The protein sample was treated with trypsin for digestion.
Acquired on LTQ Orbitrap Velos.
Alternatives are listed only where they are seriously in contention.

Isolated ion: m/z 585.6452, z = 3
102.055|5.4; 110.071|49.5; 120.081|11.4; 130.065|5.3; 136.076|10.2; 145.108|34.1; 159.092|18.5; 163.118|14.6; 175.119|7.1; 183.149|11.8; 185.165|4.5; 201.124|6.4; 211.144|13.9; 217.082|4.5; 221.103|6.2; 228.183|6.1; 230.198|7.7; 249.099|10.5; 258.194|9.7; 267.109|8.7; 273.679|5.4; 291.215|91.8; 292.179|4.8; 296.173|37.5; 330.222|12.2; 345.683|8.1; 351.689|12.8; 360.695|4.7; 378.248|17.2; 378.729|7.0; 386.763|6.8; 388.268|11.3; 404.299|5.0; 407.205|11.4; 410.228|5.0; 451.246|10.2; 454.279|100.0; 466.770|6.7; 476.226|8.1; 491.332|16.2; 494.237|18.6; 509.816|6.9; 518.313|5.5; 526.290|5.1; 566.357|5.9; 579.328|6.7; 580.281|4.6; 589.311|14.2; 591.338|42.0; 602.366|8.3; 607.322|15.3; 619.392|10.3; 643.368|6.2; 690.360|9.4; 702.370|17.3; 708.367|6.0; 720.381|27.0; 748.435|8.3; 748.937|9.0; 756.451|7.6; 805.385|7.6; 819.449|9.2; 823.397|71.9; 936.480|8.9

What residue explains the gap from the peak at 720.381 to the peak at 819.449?
A difference of 99.068 is observed; it matches valine (V), residue mass 99.068.

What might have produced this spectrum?
(+144.10)-FDSLTDLVEHYK(+144.10)
Confidence in the match: near certain, 99%

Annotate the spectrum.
{"291.215": "y1+", "454.279": "y2+", "591.338": "y3+", "296.173": "y3++", "720.381": "y4+", "360.695": "y4++", "819.449": "y5+", "410.228": "y5++", "466.770": "y6++", "292.179": "b1+", "407.205": "b2+", "494.237": "b3+", "607.322": "b4+", "708.367": "b5+", "823.397": "b6+", "936.480": "b7+", "702.370": "y4-H2O+", "351.689": "y4-H2O++", "476.226": "b3-H2O+", "589.311": "b4-H2O+", "690.360": "b5-H2O+", "805.385": "b6-H2O+", "579.328": "a4+", "201.124": "internal-SL", "217.082": "internal-TD", "249.099": "internal-EH-H2O", "267.109": "internal-EH", "102.055": "imm(E)", "110.071": "imm(H)", "120.081": "imm(F)", "136.076": "imm(Y)", "145.108": "whole tag"}

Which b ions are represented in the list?
b1, b2, b3, b4, b5, b6 and b7.

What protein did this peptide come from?
Tyrosine-protein phosphatase non-receptor type 11 (PTPN11, Q06124), residues 187 to 198.